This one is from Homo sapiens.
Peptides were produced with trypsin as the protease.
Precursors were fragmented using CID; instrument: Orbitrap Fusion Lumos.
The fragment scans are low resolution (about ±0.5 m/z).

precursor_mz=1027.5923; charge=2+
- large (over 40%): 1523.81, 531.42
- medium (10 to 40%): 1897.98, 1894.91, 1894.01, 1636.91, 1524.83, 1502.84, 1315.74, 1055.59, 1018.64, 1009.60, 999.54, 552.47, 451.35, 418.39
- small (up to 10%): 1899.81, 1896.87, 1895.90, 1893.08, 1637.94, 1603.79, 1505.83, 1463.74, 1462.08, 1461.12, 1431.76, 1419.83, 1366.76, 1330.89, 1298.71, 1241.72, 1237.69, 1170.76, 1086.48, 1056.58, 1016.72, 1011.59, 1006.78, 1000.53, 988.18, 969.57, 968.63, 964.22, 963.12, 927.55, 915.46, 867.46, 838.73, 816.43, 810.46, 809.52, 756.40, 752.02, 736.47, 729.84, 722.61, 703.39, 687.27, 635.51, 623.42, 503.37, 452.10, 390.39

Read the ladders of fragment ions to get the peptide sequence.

The precursor ion at m/z 1027.5923 carries charge 2+, so its neutral mass is 2053.170 Da.

y series, read from the C-terminus, beginning at water plus a proton (19.018):
y1 451.35: +432.33 = K(+304.21)
y2 552.47: +101.12 = T
y3 623.42: +70.95 = A
y4 736.47: +113.05 = L/I
y6 968.63: +232.16 = a gap that fits M + T (order open)
y7 1055.59: +86.96 = S
y8 1170.76: +115.17 = D
y9 1241.72: +70.96 = A
y10 1298.71: +56.99 = G
y12 1523.81: +225.10 = a gap that fits P + Q (order open)
y13 1636.91: +113.10 = L/I
From the last y ion to the intact peptide (MH+): 417.27 = L/I with the terminal +304.21

b series read N-terminus first; origin at a proton (1.007):
b1 418.39: +417.38 = L/I with the terminal +304.21
b2 531.42: +113.03 = L/I
b4 756.40: +224.98 = a gap that fits P + Q (order open)
b ion 999.54: +243.14 = a gap that fits D + Q, or E + N, or G + W, or R + S (order open)
b ion 1086.48: +86.94 = S
b ion 1431.76: +345.28 = a gap, not read here
b ion 1502.84: +71.08 = A
b ion 1603.79: +100.95 = T
Taking water and the last b ion from MH+ leaves 432.38 = K(+304.21)

Putting the steps together: (+304.21)-LL[224.98]GADS[232.16]LATK(+304.21). This is not a full sequence. Mass does not tell L from I, so L stands for either.

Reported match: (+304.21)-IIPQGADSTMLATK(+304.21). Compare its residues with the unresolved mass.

The gap of 224.98 is PQ, calculated 225.111.
The gap of 232.16 is TM, calculated 232.088.
Its calculated mass is 2053.174 Da, and the precursor gives 2053.170.

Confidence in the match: near certain
Explained peaks: y1 451.35; y2 552.47; y3 623.42; y4 736.47; y6 968.63; y7 1055.59; y8 1170.76; y9 1241.72; y10 1298.71; y12 1523.81; y13 1636.91; b1 418.39; b2 531.42; b4 756.40; b7 999.54; b8 1086.48; b11 1431.76; b12 1502.84; b13 1603.79; y12-H2O 1505.83; a1 390.39; a2 503.37; parent-H2O(2+) 1018.64; b7+i 1000.53; y7+i 1056.58; y12+i 1524.83; y13+i 1637.94